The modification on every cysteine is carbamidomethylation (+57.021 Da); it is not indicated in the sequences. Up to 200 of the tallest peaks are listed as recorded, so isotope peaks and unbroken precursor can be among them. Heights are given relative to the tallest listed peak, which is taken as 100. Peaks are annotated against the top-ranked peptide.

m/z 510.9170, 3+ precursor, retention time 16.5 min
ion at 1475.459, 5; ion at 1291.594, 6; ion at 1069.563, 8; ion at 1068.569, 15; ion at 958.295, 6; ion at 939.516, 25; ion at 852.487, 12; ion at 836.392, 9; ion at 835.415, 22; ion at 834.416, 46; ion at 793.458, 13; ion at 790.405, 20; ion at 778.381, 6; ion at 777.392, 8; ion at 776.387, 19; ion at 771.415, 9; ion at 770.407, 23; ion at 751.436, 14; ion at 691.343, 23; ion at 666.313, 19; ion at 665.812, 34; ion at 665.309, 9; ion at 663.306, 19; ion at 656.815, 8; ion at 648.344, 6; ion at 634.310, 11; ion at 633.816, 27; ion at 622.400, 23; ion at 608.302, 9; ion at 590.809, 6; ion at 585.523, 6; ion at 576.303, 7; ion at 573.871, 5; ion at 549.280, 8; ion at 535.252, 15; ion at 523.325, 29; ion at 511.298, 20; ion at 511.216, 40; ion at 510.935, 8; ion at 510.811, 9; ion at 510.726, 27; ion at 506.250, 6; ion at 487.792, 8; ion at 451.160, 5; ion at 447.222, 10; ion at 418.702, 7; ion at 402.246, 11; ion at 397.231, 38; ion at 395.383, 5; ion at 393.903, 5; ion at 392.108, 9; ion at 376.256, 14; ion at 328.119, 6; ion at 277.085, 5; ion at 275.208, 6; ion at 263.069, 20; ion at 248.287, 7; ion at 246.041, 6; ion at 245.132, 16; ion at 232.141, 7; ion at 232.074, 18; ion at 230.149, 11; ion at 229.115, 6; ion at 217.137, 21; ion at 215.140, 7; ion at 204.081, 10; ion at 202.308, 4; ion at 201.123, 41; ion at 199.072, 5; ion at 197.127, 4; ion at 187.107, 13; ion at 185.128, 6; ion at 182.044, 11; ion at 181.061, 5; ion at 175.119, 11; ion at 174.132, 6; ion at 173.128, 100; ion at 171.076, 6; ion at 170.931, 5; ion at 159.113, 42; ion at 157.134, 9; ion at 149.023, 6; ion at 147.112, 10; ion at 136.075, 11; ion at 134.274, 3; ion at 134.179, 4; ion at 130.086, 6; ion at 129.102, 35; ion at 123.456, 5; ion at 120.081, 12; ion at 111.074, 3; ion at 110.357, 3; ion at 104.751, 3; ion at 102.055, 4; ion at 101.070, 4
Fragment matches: y_1+ 147.11, y_2+ 275.21, y_3+ 376.26, y_4+ 523.33, y_5+ 622.40, y_6+ 751.44, y_7+ 852.49, y_8+ 939.52, y_9+ 1068.57, y_10++ 608.30, y_11++ 665.81, b_2+ 201.12, y_1-H2O+ 129.10, y_1-NH3+ 130.09, y_10-CH4SO++ 576.30, y_11-CH4SO++ 633.82, y_11-H2O++ 656.82, a_2+ 173.13, immonium E 102.06, immonium F 120.08, a_2+ M+1 174.13, y_11++ M+1 666.31, y_9+ M+1 1069.56
Peptide: TVDM[Oxidation]ESTEVFTKK
Reliability: near certain, 99%
Lower-ranked matches: none close
PTMs: oxidation on M4; Calculated monoisotopic mass: 1529.7283 Da; Matched intensity: 36%; Bond coverage: 11 of 12; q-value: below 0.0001; From protein: Alpha-S2-casein (CSN1S2, P02663); Location: 153-165; Neutral mass: 1529.729 Da; Residues the ladder does not order: T1-V2

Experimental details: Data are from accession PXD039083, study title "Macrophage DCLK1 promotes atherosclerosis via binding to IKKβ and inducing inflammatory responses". Taxonomy: Homo sapiens. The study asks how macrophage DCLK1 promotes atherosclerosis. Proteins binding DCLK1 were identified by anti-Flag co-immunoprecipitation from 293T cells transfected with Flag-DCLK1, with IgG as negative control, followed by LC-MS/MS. Sample details: strain: HEK293T; material: cell lysate immunoprecipitate; genotype: Flag-DCLK1 overexpression; extract: co-immunoprecipitation. The protein sample was treated with trypsin for digestion. Spectra were recorded on Q Exactive Plus using HCD fragmentation.